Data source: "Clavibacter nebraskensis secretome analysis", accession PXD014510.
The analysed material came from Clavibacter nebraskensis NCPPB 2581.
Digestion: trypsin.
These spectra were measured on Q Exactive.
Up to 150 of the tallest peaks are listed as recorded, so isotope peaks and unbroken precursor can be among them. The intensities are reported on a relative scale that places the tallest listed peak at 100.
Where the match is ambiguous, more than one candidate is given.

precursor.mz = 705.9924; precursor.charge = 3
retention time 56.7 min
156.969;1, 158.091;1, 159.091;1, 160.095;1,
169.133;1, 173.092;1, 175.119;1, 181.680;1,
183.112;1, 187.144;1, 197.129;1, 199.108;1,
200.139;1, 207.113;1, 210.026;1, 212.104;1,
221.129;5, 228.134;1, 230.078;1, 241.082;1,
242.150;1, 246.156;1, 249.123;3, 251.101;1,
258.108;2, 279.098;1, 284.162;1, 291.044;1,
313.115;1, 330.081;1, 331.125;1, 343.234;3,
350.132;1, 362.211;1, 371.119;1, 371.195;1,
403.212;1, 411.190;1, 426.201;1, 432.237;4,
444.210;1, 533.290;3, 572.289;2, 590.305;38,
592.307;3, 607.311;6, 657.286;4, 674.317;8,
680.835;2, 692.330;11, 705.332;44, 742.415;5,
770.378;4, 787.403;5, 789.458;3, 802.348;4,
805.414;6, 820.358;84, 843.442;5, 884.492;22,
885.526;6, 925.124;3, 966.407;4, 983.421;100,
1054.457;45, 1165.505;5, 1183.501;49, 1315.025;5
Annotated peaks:
983.421	y8
820.358	y7
1183.501	y10
1054.457	y9
590.305	y5
692.330	b6
674.317	b6-H2O
805.414	b7
787.403	b7-H2O
221.129	a2
802.348	y7-H2O
432.237	y3
249.123	b2
572.289	y5-H2O
258.108	int(QE)
444.210	int(INDT)
313.115	int(NDT-H2O)
200.139	int(IN-CO)
246.156	y2
175.119	y1
371.195	int(LQE)
331.125	int(NDT)
362.211	b3
350.132	int(AYD)
279.098	int(YD)
242.150	int(LQ)
159.091	W immonium
251.101	int(YD-CO)
228.134	int(IN)
230.078	int(ND)
158.091	y1-NH3
160.095	W immonium 13C
Likeliest peptide: TFINDTLQEAYDDGTWAR
Posterior probability: 99%
Alternatives: nothing close
Modified residues: none
Calculated mass: 2114.9545 Da
Error: +0.4 ppm
Share of listed intensity explained: 74%
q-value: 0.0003
Neutral mass: 2114.955 Da
Stretches of unproven order: T1-F2, N4-T6, G14-T15